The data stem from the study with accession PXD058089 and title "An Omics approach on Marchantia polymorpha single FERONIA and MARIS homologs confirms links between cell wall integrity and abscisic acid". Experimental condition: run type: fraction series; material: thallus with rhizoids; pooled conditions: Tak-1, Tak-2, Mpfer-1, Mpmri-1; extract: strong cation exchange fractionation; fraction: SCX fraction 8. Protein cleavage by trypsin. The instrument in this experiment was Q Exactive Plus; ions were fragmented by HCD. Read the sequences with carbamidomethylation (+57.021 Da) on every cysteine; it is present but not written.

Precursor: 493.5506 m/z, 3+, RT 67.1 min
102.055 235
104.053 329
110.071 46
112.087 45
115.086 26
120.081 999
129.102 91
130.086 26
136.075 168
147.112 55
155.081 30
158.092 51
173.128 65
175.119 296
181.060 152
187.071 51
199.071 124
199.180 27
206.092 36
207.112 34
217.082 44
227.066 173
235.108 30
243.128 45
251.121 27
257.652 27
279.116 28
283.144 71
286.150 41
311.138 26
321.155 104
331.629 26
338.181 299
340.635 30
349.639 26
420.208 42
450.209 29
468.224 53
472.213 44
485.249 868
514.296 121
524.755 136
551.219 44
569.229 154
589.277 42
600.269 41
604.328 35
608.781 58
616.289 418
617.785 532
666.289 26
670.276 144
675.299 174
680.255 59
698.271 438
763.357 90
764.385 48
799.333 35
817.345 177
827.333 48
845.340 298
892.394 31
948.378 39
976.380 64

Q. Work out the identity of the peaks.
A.
175.12,y1 +R
338.18,y2 +Y
485.25,y3 +F
243.13,y3++
616.29,y4 +M
763.36,y5 +F
892.39,y6 +E
524.76,y7++ +R
589.28,y8++ +E
617.79,y9++ +G
675.30,y10++ +D
158.09,y1-NH3
321.16,y2-NH3
468.22,y3-NH3
608.78,y9-H2O++
666.29,y10-H2O++
227.07,b2-H2O
569.23,b5-H2O
698.27,b6-H2O
349.64,b6-H2O++
845.34,b7-H2O
976.38,b8-H2O
102.06,a1
217.08,a2
187.07,int GE
251.12,int FM-CO
279.12,int FM
283.14,int FY-CO
286.15,int ER
311.14,int FY
472.21,int GERE
104.05,immonium M
112.09,immonium R-NH3
120.08,immonium F
136.08,immonium Y

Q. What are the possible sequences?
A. EDGEREFMFYR - 0.99

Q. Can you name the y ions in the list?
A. y1, y2, y3, y4, y5, y6, y7, y8, y9 and y10.

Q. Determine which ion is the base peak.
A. m/z: 120.081 | Ion: immonium F | Description: the immonium ion of phenylalanine